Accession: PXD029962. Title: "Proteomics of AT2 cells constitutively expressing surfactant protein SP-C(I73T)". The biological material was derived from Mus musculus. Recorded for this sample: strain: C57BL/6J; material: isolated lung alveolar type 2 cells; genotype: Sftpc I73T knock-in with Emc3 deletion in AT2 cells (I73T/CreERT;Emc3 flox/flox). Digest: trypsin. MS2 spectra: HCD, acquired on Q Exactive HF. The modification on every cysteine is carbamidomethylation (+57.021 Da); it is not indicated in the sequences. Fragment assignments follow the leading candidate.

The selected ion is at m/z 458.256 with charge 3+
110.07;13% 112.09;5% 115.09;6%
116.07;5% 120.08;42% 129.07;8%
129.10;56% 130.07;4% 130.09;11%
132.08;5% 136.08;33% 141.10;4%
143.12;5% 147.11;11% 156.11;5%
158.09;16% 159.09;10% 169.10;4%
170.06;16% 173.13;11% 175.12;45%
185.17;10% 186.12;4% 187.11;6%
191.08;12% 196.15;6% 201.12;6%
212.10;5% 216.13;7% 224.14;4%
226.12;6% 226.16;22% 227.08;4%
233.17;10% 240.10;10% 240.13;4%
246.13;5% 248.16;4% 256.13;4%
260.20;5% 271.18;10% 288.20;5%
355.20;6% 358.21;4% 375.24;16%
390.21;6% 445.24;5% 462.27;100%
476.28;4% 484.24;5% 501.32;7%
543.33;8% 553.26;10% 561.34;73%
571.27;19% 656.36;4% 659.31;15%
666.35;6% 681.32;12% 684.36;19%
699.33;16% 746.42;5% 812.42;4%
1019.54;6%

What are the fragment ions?
mz,ion
175.12,y1 +R
288.20,y2 +L
375.24,y3 +S
462.27,y4 +S
561.34,y5 +V
1019.54,y9
129.07,b2 +GA
226.12,b3 +P
699.33,b7
812.42,b8 +I
158.09,y1-NH3
271.18,y2-NH3
358.21,y3-NH3
445.24,y4-NH3
543.33,y5-H2O
169.10,b4-NH3(2+)
681.32,b7-H2O
173.13,internal-SI-CO
187.11,internal-VS
201.12,internal-SI
226.16,internal-PK
355.20,internal-PKE
484.24,internal-PKEE
571.27,internal-PKEES
684.36,internal-PKEESI
112.09,imm. R-NH3

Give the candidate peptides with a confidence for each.
- GAPKEESIVSSLR (confidence 99%)

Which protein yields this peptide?
ADP-ribosylation factor GTPase-activating protein 3 (Arfgap3, Q9D8S3), residues 264 to 276.